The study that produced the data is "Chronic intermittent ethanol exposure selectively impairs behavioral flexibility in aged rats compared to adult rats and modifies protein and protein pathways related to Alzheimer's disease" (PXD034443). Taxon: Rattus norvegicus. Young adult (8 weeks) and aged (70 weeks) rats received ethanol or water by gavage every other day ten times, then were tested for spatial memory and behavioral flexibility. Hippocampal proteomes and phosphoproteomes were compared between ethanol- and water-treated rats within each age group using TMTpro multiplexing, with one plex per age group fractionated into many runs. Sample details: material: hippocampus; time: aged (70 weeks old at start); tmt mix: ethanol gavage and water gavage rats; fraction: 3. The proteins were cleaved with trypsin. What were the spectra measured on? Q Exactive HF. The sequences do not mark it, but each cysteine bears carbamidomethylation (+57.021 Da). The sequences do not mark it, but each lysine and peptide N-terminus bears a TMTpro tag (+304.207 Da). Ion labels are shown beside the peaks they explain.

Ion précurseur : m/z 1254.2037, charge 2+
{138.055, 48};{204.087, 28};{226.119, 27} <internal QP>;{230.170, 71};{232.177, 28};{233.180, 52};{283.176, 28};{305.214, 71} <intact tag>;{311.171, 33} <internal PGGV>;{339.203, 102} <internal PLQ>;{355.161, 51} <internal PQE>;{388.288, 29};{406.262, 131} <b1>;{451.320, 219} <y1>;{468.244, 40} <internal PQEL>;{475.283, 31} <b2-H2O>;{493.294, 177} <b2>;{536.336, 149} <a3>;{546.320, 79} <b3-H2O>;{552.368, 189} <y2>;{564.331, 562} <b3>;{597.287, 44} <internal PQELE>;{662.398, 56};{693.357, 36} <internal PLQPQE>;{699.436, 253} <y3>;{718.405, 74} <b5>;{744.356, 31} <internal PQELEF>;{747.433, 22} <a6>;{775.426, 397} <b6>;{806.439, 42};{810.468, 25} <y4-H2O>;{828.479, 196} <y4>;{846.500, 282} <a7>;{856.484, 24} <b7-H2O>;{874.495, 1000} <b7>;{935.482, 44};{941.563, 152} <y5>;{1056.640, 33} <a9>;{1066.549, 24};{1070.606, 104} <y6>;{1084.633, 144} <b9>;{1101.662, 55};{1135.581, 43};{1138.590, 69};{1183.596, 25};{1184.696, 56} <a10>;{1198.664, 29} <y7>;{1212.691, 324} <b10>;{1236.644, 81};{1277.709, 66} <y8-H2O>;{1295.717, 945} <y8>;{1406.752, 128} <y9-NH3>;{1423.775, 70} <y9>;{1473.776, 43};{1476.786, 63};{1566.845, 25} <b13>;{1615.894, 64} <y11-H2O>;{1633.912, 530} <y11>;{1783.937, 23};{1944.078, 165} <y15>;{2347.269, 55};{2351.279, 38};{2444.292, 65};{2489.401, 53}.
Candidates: {"TSAPGGVPLQPQELEFTK": "confident, 99%"}
Elemental formula: C101[13C]14H185N23[15N]4O34
Monoisotopic mass: 2506.3928 Da
Mass error: +0.0 ppm
Protein match: Cytochrome b-c1 complex subunit 2, mitochondrial (Uqcrc2, P32551)
Species: Rattus norvegicus
Neutral mass: 2506.393 Da